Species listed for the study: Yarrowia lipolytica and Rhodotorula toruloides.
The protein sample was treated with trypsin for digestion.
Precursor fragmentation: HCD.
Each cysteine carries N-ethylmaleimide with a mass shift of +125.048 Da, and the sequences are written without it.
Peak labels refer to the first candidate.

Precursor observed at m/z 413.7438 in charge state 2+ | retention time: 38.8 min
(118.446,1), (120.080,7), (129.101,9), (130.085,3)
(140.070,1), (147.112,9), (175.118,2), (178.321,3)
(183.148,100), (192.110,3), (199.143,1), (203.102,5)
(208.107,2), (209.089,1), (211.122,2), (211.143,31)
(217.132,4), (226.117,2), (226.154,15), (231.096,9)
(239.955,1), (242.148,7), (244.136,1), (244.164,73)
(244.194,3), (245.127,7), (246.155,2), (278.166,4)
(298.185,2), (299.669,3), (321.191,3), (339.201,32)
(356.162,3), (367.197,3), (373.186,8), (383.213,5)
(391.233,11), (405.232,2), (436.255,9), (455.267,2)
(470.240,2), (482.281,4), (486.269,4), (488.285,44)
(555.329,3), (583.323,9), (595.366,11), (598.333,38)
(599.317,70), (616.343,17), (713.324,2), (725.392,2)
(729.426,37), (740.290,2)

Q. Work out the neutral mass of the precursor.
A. 825.473 Da, the result of (m/z minus 1.00728) times 2.

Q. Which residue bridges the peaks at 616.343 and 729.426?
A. The spacing comes out at 113.083. That corresponds to leucine or isoleucine (L/I), residue mass 113.084.

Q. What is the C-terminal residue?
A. K (lysine).

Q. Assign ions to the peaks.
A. 147.112 [y1 +K]; 244.164 [y2 +P]; 391.233 [y3 +F]; 488.285 [y4 +P]; 616.343 [y5 +Q]; 729.426 [y6 +I]; 211.143 [b2 +PI]; 339.201 [b3 +Q]; 436.255 [b4 +P]; 583.323 [b5 +F]; 129.101 [y1-H2O]; 130.085 [y1-NH3]; 226.154 [y2-H2O]; 599.317 [y5-NH3]; 321.191 [b3-H2O]; 183.148 [a2]; 555.329 [a5]; 405.232 [prec-NH3^2+]; 217.132 [int. PF-CO]; 226.117 [int. QP]; 242.148 [int. IQ]; 245.127 [int. PF]; 373.186 [int. QPF]; 470.240 [int. QPFP]; 486.269 [int. IQPF]; 120.080 [F immonium]

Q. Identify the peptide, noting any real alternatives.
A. PIQPFPK (99%)

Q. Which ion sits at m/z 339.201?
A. Ion: b3. m/z: 339.201. Corresponds to the first 3 residues (PIQ), charge 1+.